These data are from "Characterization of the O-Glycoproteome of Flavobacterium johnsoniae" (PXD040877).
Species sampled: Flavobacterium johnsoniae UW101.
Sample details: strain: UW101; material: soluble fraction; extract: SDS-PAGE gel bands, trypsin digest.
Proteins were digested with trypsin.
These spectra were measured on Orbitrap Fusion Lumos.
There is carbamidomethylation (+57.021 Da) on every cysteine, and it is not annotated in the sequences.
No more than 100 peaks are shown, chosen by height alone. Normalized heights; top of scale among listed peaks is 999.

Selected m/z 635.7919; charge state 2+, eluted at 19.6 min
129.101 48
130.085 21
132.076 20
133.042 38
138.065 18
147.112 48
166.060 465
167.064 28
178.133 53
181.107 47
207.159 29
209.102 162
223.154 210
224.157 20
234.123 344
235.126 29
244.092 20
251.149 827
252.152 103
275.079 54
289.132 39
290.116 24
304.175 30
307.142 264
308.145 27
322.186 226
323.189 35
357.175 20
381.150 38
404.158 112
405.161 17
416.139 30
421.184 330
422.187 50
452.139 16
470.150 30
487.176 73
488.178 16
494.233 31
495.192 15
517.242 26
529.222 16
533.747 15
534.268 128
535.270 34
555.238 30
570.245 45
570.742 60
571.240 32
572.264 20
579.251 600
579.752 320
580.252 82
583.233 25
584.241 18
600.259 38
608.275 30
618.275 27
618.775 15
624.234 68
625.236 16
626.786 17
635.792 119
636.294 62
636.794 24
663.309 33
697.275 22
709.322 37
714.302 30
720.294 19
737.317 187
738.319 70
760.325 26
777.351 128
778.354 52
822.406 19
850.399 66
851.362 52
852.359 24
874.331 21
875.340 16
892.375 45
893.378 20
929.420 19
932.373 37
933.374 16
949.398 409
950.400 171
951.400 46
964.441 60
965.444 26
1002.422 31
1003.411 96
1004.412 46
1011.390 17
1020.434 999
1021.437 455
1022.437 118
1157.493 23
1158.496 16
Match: IHAGDNEINCK
Certainty: high, 99%
Formula: C51H83N17O19S
Matched intensity: 83%
Bonds covered: 10 of 10
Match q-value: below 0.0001
From protein: Cytochrome c, class I (Fjoh_1634, A5FJF1)
Location: 264-274
Protein's organism: Flavobacterium johnsoniae
Measured neutral mass: 1269.569 Da
Residues the ladder does not order: none
Annotated peaks: y(1)-H2O at 129.101 | y(1)-NH3 at 130.085 | imm. C(cam) at 133.042 | y(1) at 147.112 | internal HA-CO at 181.107 | internal HA at 209.102 | a(2) at 223.154 | a(2) iso1 at 224.157 | internal NE at 244.092 | b(2) at 251.149 | b(2) iso1 at 252.152 | internal NC at 275.079 | y(2)-H2O at 289.132 | y(2)-NH3 at 290.116 | b(3)-H2O at 304.175 | y(2) at 307.142 | y(2) iso1 at 308.145 | b(3) at 322.186 | b(3) iso1 at 323.189 | internal NEI at 357.175 | internal HAGD at 381.150 | y(3)-NH3 at 404.158 | y(3)-NH3 iso1 at 405.161 | internal GDNE at 416.139 | y(3) at 421.184 | y(3) iso1 at 422.187 | b(5) at 494.233 | y(4)-NH3 at 517.242 | y(4) at 534.268 | y(4) iso1 at 535.270 | y(10)-H2O++ at 570.245 | y(10)-NH3++ at 570.742 | y(10)-NH3++ iso1 at 571.240 | y(10)++ at 579.251 | y(10)++ iso1 at 579.752 | y(10)++ iso2 at 580.252 | b(6) at 608.275 | p-H2O++ at 626.786 | p++ at 635.792 | p++ iso1 at 636.294 | p++ iso2 at 636.794 | y(5) at 663.309 | a(7) at 709.322 | b(7)-NH3 at 720.294 | b(7) at 737.317 | b(7) iso1 at 738.319 | y(6)-NH3 at 760.325 | y(6) at 777.351 | y(6) iso1 at 778.354 | a(8) at 822.406 | b(8) at 850.399 | y(7) at 892.375 | y(7) iso1 at 893.378 | y(8)-NH3 at 932.373 | y(8)-NH3 iso1 at 933.374 | y(8) at 949.398 | y(8) iso1 at 950.400 | y(8) iso2 at 951.400 | b(9) at 964.441 | b(9) iso1 at 965.444 | y(9)-H2O at 1002.422 | y(9)-NH3 at 1003.411 | y(9)-NH3 iso1 at 1004.412 | y(9) at 1020.434 | y(9) iso1 at 1021.437 | y(9) iso2 at 1022.437 | y(10) at 1157.493 | y(10) iso1 at 1158.496